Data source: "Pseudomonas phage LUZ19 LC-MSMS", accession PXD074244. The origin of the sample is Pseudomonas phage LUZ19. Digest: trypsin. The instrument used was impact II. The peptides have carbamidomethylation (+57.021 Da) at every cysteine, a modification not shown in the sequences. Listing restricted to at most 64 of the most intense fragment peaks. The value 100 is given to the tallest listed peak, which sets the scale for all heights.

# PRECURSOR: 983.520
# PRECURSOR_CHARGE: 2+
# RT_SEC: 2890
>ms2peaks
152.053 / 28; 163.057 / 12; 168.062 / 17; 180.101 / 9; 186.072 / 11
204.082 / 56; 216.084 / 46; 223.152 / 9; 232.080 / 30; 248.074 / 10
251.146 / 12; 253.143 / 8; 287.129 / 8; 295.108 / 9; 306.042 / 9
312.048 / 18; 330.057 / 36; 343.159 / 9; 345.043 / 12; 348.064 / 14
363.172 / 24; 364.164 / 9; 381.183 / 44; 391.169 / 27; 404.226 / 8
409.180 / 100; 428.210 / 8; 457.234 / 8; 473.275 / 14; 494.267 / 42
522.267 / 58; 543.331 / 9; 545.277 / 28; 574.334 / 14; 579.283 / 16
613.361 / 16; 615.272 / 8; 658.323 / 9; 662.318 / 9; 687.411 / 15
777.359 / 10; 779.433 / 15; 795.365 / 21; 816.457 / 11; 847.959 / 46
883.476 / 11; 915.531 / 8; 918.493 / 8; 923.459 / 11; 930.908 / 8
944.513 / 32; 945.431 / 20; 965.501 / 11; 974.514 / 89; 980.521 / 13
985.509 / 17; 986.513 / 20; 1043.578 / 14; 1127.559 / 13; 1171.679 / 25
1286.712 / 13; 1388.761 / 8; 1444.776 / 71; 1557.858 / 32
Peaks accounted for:
- 473.275: y4
- 574.334: y5 +T
- 687.411: y6 +L
- 816.457: y7 +E
- 944.513: y8 +Q
- 1043.578: y9 +V
- 1171.679: y10 +K
- 1286.712: y11 +D
- 1444.776: y13 +GT
- 1557.858: y14 +L
- 779.433: y14^2+
- 847.959: y15^2+ +H
- 883.476: y16^2+ +A
- 409.180: b4
- 522.267: b5 +L
- 579.283: b6 +G
- 795.365: b8 +TD
- 923.459: b9 +K
- 391.169: b4-H2O
- 662.318: b7-H2O
- 777.359: b8-H2O
- 974.514: precursor-H2O^2+
Likeliest peptide: EAAHLGTDKVQELTGQLR (confidence 0.99)
Modified residues: none; Theoretical neutral mass: 1965.0280 Da; Matched intensity: 48%; Backbone bonds with an ion: 13 of 17; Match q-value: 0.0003; From protein: Internal virion protein (gp37, A9J7C5); Residues: 932-949; Protein's organism: Pseudomonas phage; Stretches of unproven order: E1-A2, G15-R18